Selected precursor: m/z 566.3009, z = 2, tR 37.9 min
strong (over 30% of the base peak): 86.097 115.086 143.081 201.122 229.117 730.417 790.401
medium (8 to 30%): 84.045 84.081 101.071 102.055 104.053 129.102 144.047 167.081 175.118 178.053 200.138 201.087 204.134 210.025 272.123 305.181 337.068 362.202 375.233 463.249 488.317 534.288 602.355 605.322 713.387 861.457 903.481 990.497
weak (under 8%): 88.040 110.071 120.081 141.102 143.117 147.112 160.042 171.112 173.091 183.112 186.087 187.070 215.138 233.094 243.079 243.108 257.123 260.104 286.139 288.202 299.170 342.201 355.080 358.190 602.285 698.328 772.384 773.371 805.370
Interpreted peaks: 147.112 (y1 +K) | 204.134 (y2 +G) | 305.181 (y3 +T) | 362.202 (y4 +G) | 463.249 (y5 +T) | 534.288 (y6 +A) | 605.322 (y7 +A) | 790.401 (y9 +GQ) | 903.481 (y10 +L) | 229.117 (b2 +DL) | 342.201 (b3 +L) | 129.102 (y1-H2O) | 358.190 (y8-H2O(2+)) | 772.384 (y9-H2O) | 773.371 (y9-NH3) | 88.040 (a1) | 201.122 (a2) | 257.123 (int. GQA) | 299.170 (int. LGQ) | 84.045 (imm. Q-NH3) | 84.081 (imm. K-NH3) | 86.097 (imm. L/I) | 101.071 (imm. Q)
Possible identities:
* DLLGQAATGTGK, 99%
Chemical formula: C47H82N14O18; Backbone bonds with an ion: 9 of 11; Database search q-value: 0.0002; Observed mass: 1130.587 Da; Order taken from the database: D1-L2, G4-Q5
Probably mixed in: AAEMQNLSLR, 2+, precursor 566.79. Ions: 143.081 (b2) | 175.118 (y1) | 272.123 (b3) | 288.202 (y2) | 375.233 (y3) | 488.317 (y4) | 602.355 (y5) | 730.417 (y6) | 861.457 (y7) | 990.497 (y8)

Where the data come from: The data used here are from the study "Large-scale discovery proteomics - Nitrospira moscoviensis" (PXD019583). The specimen is from Nitrospira moscoviensis. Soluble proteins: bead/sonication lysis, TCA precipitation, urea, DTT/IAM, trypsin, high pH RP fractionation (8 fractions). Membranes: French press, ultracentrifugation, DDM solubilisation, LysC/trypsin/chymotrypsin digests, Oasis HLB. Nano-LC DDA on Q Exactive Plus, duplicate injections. Experimental condition: run type: fraction series; strain: M-1; genome: NZ_CP011801.1; material: cells; medium: NOB mineral salts medium with nitrite; setting: membrane bioreactor, steady state; extract: soluble protein fraction, high pH reversed-phase fractionated; fraction: high pH fraction 3. Proteins were digested with trypsin.